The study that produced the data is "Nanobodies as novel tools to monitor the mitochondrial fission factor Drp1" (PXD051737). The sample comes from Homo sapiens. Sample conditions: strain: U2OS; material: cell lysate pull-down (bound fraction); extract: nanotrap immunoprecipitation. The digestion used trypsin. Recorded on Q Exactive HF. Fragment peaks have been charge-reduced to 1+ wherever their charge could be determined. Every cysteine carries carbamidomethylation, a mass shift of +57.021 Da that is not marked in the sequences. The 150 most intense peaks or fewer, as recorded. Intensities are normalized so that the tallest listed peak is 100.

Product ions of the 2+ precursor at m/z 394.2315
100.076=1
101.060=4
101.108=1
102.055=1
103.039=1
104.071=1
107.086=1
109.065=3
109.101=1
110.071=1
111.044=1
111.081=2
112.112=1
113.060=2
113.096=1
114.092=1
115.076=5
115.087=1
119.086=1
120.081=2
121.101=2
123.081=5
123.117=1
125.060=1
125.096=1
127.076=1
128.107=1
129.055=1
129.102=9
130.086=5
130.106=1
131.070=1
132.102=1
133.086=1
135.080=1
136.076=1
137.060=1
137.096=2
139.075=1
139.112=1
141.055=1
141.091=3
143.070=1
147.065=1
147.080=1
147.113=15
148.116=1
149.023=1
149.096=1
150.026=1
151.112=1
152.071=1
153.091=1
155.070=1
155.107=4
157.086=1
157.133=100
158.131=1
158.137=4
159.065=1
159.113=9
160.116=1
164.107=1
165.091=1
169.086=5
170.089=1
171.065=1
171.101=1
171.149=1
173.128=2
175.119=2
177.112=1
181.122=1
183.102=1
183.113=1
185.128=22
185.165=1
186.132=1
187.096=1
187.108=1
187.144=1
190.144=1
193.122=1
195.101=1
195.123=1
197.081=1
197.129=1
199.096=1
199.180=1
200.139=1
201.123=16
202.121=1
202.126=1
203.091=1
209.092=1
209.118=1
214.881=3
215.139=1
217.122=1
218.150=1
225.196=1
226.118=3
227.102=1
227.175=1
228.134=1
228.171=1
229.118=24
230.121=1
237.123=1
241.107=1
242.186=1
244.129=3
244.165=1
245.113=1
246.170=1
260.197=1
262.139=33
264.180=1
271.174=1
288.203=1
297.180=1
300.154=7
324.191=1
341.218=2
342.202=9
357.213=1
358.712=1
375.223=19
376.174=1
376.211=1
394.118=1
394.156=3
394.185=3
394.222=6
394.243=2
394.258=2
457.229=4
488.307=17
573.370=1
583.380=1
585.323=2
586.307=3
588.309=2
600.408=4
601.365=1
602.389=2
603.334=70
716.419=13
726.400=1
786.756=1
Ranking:
#1 ALDLLDK 0.90
#2 ALDLIDK 0.10
Theoretical neutral mass: 786.4487 Da
Precursor mass error: -0.3 ppm
Matched intensity: 73%
Observed mass: 786.448 Da
Order not shown by the fragments: none
Marked peaks for the first candidate: imm(K) = 101.108 | y1-H2O = 129.102 | y1-NH3 = 130.086 | y1-H2O iso1 = 130.106 | y1 = 147.113 | y1 iso1 = 148.116 | a2 = 157.133 | a2 iso1 = 158.137 | b2 = 185.128 | b2 iso1 = 186.132 | LL-CO internal = 199.180 | LD-CO internal = 201.123 | LD-CO internal iso1 = 202.126 | LL internal = 227.175 | LD internal = 229.118 | LD internal iso1 = 230.121 | y2-H2O = 244.129 | y2-NH3 = 245.113 | y2 = 262.139 | b3 = 300.154 | LDL internal = 342.202 | y3-H2O = 357.213 | y6^2 = 358.712 | y3 = 375.223 | DLLD internal = 457.229 | y4 = 488.307 | y5-H2O = 585.323 | y5-NH3 = 586.307 | y5 = 603.334 | y6 = 716.419